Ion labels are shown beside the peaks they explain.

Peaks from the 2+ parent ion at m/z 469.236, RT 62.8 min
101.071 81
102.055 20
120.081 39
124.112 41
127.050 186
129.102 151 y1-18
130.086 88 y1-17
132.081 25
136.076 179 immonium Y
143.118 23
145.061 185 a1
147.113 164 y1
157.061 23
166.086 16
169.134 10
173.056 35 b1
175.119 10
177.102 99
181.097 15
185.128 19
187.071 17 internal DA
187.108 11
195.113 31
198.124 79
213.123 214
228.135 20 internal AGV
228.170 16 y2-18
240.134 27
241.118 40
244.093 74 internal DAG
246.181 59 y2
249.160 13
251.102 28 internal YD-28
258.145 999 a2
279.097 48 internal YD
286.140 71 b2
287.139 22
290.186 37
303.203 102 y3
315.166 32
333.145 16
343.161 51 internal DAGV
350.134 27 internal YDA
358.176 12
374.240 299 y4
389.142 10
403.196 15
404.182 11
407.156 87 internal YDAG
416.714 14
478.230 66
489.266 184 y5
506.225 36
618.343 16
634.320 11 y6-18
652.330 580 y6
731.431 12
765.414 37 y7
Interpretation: (+57.02)-DLYDAGVK (prob. 0.85); or something unlisted (prob. 0.15)
Mods: carbamidomethylation on the N-terminus | Monoisotopic mass: 936.4553 Da | Backbone bonds with an ion: 7 of 7 | Measured neutral mass: 936.457 Da | Order taken from the database: none

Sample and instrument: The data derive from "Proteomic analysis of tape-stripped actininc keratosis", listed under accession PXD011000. Organism: Homo sapiens. The sample: material: skin stratum corneum (tape strip); clinical group: actinic keratosis lesion. Enzyme: trypsin. Tandem mass spectra were obtained on Q Exactive by means of HCD fragmentation.